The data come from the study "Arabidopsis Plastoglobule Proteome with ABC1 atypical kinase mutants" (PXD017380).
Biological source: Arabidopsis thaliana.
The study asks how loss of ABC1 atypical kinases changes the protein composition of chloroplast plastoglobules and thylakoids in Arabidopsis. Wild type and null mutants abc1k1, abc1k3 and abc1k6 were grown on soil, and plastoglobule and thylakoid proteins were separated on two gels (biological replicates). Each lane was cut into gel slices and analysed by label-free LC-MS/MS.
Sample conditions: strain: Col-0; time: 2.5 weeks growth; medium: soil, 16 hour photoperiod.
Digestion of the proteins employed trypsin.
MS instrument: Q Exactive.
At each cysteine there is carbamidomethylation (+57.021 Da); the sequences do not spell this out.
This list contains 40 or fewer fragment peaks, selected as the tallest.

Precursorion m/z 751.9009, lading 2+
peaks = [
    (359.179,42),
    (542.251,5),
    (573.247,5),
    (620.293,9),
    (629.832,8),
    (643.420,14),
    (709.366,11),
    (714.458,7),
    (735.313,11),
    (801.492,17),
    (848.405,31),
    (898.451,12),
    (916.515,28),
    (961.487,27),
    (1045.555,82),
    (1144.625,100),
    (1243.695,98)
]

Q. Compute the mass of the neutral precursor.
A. From (m/z − 1.00728) × 2 we get 1501.787 Da.

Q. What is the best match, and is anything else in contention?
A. CVVVEDSAIGLAAAK
Confidence in the match: almost certain

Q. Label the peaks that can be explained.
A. 359.179 = b3, 643.420 = y7, 714.458 = y8, 801.492 = y9, 916.515 = y10, 1045.555 = y11, 1144.625 = y12, 1243.695 = y13
Looks chimeric with: EDPSLILDTQDKE (2+, m/z 751.87): 542.251 = b5, 620.293 = y5, 848.405 = y7, 961.487 = y8